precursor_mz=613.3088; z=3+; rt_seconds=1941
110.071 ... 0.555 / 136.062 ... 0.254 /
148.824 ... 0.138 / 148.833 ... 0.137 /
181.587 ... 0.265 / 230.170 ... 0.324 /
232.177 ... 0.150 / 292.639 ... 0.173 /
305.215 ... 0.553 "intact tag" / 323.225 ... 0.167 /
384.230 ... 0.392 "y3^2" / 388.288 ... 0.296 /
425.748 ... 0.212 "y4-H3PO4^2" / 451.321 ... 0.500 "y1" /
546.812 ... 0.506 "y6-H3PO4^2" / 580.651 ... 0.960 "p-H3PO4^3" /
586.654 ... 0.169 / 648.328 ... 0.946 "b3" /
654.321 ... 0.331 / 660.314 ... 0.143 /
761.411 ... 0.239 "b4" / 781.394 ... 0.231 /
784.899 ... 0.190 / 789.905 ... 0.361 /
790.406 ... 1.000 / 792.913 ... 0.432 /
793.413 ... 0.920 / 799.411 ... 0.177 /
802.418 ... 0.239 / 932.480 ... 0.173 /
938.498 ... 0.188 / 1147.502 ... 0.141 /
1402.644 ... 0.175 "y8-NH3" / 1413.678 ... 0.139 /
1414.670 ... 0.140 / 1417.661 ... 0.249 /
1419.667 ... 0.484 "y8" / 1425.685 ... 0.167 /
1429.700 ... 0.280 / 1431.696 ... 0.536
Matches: {"[+304.2071]-NNDLET[+79.9663]C[+57.0215]RK[+304.2071]": "almost certain"}
PTMs: a TMTpro tag on the N-terminus, phosphorylation on T6, carbamidomethylation on C7 and a TMTpro tag on K9; Chemical formula: C60[13C]14H127N18[15N]4O27PS; Calculated monoisotopic mass: 1836.9050 Da; Error: -0.3 ppm; Share of listed intensity explained: 36%; Bonds covered: 5 of 8; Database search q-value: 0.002; Taxon: Plasmodium falciparum; Measured neutral mass: 1836.905 Da; Order taken from the database: N2-D3, E5-T6, C7-R8

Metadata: Organism: Plasmodium falciparum 3D7. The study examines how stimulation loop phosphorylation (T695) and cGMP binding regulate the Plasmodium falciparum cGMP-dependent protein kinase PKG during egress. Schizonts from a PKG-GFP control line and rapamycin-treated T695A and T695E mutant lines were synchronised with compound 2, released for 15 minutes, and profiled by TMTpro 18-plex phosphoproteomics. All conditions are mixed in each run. The sample: strain: 3D7; material: schizonts; treatment: compound 2 for 2 h then washout for 15 min; extract: phosphopeptides (SMOAC TiO2 and Fe-NTA), high pH reversed-phase fraction; tmt mix: PKG-GFP control, pkg T695A and pkg T695E lines (rapamycin treated), 3 biological x 2 technical replicates; fraction: 4. Proteins were proteolysed with trypsin. MS2 spectra: HCD, acquired on Orbitrap Eclipse.